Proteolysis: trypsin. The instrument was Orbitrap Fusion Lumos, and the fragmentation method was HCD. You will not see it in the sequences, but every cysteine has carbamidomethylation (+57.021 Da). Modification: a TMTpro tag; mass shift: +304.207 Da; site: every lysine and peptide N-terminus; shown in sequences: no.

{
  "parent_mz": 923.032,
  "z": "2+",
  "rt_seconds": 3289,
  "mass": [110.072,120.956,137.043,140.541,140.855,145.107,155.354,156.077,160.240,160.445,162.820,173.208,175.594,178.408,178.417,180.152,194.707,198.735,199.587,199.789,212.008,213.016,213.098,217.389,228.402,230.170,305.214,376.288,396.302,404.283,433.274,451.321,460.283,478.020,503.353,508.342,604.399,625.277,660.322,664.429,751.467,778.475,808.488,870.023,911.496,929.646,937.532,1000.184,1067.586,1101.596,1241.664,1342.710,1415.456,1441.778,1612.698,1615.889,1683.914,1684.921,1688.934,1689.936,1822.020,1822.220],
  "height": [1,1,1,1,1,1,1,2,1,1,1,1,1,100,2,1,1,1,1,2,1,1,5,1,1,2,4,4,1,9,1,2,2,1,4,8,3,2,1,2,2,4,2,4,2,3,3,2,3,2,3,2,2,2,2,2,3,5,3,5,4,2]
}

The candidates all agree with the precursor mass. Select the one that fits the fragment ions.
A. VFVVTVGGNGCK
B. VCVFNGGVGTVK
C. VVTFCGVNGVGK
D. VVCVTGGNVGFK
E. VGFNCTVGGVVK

Option C: VVTFCGVNGVGK.

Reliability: near certain, 99%
Interpreted peaks: 305.214 (tag ion), 376.288 (a1), 404.283 (b1), 451.321 (y1), 503.353 (b2), 508.342 (y2), 604.399 (b3), 664.429 (y4), 751.467 (b4), 778.475 (y5), 911.496 (b5), 1067.586 (b7), 1241.664 (y9), 1342.710 (y10), 1441.778 (y11)